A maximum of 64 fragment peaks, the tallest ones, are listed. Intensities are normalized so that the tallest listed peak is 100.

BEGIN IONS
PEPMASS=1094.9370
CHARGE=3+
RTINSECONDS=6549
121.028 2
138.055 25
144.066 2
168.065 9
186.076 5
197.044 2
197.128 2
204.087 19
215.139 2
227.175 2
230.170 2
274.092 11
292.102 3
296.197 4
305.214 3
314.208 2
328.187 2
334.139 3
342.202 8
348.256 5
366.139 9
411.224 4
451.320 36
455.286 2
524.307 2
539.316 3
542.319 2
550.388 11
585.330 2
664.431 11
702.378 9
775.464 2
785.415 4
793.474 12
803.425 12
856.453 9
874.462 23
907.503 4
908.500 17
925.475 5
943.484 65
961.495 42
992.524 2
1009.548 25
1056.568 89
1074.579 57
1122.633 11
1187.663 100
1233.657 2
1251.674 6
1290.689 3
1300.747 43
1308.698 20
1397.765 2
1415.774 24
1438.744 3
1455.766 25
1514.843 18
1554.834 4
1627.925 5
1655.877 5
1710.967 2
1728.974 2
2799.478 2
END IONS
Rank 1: [+304.2071]-SFYTASLLIDVITVFGELTDENVK[+304.2071]
Posterior probability: 0.99
Other candidates: none
Modifications: a TMTpro tag on the N-terminus and a TMTpro tag on K24
Backbone bonds with an ion: 22 of 23
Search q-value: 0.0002
Protein: Vacuolar protein sorting-associated protein VTA1 homolog (Vta1, A6JP73)
Measured neutral mass: 3281.789 Da
Assignments:
* 197.128 = IT-H2O internal
* 215.139 = IT internal
* 227.175 = LL internal
* 296.197 = SLL-H2O internal
* 305.214 = cleaved tag
* 314.208 = SLL internal
* 328.187 = IDV internal
* 334.139 = FGE internal
* 342.202 = LID internal
* 451.320 = y1
* 455.286 = LLID internal
* 539.316 = b2
* 550.388 = y2
* 664.431 = y3
* 702.378 = b3
* 775.464 = y4-H2O
* 785.415 = b4-H2O
* 793.474 = y4
* 803.425 = b4
* 856.453 = b5-H2O
* 874.462 = b5
* 908.500 = y5
* 943.484 = b6-H2O
* 961.495 = b6
* 992.524 = y6-NH3
* 1009.548 = y6
* 1056.568 = b7-H2O
* 1074.579 = b7
* 1122.633 = y7
* 1187.663 = b8
* 1233.657 = y8-H2O
* 1251.674 = y8
* 1290.689 = y9-H2O
* 1300.747 = b9
* 1308.698 = y9
* 1397.765 = b10-H2O
* 1415.774 = b10
* 1438.744 = y10-NH3
* 1455.766 = y10
* 1514.843 = b11
* 1554.834 = y11
* 1627.925 = b12
* 1655.877 = y12
* 1710.967 = b13-H2O
* 1728.974 = b13

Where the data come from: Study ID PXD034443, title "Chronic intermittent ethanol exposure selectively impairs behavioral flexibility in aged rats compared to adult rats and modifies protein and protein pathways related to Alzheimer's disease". The sample derives from Rattus norvegicus. Experimental condition: material: hippocampus; time: young adult (8 weeks old at start); tmt mix: ethanol gavage and water gavage rats; fraction: 17. Digestion protease: trypsin. Instrument = Q Exactive HF.